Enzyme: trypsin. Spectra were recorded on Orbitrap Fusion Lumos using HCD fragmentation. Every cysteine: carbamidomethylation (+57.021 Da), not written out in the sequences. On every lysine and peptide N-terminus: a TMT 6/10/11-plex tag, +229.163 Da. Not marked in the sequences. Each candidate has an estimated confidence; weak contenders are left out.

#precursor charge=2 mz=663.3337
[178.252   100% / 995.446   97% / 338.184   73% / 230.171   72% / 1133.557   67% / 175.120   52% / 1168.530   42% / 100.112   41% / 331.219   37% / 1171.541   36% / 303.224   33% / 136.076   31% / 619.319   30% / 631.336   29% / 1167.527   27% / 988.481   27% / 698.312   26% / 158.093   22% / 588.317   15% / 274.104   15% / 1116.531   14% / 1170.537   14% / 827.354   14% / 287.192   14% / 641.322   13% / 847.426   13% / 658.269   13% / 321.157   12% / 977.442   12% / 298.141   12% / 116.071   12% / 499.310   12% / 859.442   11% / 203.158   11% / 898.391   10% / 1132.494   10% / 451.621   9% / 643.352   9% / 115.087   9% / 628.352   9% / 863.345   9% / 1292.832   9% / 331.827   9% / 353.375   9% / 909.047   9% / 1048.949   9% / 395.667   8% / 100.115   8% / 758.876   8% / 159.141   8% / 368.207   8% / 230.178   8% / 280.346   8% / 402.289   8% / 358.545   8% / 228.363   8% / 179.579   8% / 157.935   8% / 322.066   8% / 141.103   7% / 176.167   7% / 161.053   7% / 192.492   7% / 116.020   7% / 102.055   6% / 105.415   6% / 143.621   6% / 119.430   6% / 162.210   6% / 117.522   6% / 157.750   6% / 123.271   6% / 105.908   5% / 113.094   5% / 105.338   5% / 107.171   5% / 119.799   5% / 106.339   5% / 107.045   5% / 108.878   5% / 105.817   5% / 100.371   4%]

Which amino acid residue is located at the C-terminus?
Residue: arginine (R).

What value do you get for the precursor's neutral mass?
It is 1324.653 Da, since (m/z − 1.00728) × 2 gives that value.

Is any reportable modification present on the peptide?
Nope.

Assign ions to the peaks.
y9 995.446, y2 338.184, intact tag 230.171, y1 175.120, b1 331.219, a1 303.224, immonium Y 136.076, b8 988.481, y6 698.312, y1-NH3 158.093, int(SGE) 274.104, y7 827.354, y2-NH3 321.157, y9-H2O 977.442, int(PAE) 298.141, b3 499.310, b7 859.442, y8 898.391, b4 628.352, immonium E 102.055

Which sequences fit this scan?
TPAESSGEYR (prob. 99%)

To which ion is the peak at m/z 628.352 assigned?
At m/z 628.352 the ion is b4, which denotes the first 4 residues (TPAE), charge 1+.

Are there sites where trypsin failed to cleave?
Zero.

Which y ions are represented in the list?
y1, y2, y6, y7, y8 and y9.

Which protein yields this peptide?
Uncharacterized protein (Dhaf_1557, B8FP82), residues 177 to 186.